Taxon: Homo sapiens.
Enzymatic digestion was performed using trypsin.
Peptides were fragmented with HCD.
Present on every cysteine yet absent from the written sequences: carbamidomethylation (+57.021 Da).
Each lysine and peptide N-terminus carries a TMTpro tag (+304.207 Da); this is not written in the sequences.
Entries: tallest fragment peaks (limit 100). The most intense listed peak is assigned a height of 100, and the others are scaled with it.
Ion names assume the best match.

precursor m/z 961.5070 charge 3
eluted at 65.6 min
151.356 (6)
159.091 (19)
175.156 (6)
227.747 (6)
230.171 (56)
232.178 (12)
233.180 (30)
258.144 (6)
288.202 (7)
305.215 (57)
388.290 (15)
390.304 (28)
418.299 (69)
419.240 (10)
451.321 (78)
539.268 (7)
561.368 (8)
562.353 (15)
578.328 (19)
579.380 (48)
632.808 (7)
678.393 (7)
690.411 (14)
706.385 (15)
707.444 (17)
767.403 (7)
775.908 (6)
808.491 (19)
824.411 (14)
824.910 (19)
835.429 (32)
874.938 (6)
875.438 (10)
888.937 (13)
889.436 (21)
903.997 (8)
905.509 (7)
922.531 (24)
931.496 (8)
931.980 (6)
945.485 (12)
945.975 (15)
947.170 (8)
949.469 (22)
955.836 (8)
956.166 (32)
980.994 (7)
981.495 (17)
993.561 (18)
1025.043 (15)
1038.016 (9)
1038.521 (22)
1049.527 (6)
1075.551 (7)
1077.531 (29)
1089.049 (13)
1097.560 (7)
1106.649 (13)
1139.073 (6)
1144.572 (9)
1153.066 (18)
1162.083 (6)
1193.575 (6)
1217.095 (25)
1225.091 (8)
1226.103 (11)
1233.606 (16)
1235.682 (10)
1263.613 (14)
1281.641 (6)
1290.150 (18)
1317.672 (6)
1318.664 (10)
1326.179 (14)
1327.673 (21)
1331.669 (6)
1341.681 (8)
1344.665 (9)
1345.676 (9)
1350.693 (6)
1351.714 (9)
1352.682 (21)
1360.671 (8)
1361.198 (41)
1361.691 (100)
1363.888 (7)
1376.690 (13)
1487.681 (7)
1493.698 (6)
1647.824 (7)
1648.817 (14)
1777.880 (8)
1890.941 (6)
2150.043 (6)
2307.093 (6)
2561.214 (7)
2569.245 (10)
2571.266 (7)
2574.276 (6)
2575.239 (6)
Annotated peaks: 451.321 is y1; 579.380 is y2; 707.444 is y3; 808.491 is y4; 922.531 is y5; 993.561 is y6; 1106.649 is y7; 1235.682 is y8; 1089.049 is y15²⁺; 418.299 is b1; 578.328 is b2; 706.385 is b3; 835.429 is b4; 949.469 is b5; 1077.531 is b6; 1263.613 is b7; 1376.690 is b8; 1647.824 is b10; 824.411 is b10²⁺; 888.937 is b11²⁺; 945.485 is b12²⁺; 980.994 is b13²⁺; 1038.016 is b14²⁺; 561.368 is y2-H2O; 562.353 is y2-NH3; 690.411 is y3-NH3; 905.509 is y5-NH3; 1144.572 is y16-NH3²⁺; 390.304 is a1; 678.393 is a3; 955.836 is parent-NH3³⁺; 159.091 is imm W; 305.215 is intact tag; 824.910 is b10²⁺ M+1; 889.436 is b11²⁺ M+1
Proposed sequence: LCQENQWLRDELANTQQK
Reliability: 99%
Mods: only the fixed ones
Mass error: -0.3 ppm
Source protein: Kinesin light chain 1 (KLC1, Q07866)
Precursor neutral mass: 2881.499 Da
Residues whose order the peaks leave open: R9-D10